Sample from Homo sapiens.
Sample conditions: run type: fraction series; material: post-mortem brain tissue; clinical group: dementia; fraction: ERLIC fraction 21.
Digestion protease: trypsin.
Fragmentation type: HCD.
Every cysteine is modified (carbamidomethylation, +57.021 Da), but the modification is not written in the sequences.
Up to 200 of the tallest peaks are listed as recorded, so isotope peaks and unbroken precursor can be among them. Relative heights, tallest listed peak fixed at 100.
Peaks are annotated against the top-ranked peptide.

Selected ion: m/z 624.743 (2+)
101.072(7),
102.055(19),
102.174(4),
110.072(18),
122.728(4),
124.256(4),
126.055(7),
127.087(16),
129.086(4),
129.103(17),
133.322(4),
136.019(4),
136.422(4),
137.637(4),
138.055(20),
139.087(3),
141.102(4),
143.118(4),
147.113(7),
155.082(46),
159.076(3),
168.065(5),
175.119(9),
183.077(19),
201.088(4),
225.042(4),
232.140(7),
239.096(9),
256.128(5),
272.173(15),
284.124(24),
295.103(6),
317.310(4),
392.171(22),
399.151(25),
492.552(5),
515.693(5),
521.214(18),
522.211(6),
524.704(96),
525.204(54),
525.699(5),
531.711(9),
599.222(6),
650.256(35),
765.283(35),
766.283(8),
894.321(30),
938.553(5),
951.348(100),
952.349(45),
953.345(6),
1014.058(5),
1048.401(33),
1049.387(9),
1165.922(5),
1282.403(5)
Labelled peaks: [(175.12, "y1 +R"), (232.14, "y2 +G"), (392.17, "y3 +C"), (521.21, "y4 +E"), (650.26, "y5 +E"), (765.28, "y6 +D"), (894.32, "y7 +E"), (951.35, "y8 +G"), (1048.40, "y9 +P"), (524.70, "y9^2"), (201.09, "b2 +(+42.01)-SA"), (183.08, "b2-H2O"), (102.06, "a1"), (127.09, "PG-CO internal"), (155.08, "PG internal"), (284.12, "PGE internal"), (399.15, "PGED internal"), (525.20, "y9^2 iso1"), (766.28, "y6 iso1"), (952.35, "y8 iso1"), (953.35, "y8 iso2")]
First choice: (+42.01)-SAPGEDEECGR
Probability: 99%
Chemical formula: C47H73N15O23S
Explained intensity: 74%
Bonds covered: 9 of 10
Protein match: Sortilin (SORT1, Q99523)
Location: 78-88
Protein's organism: Homo sapiens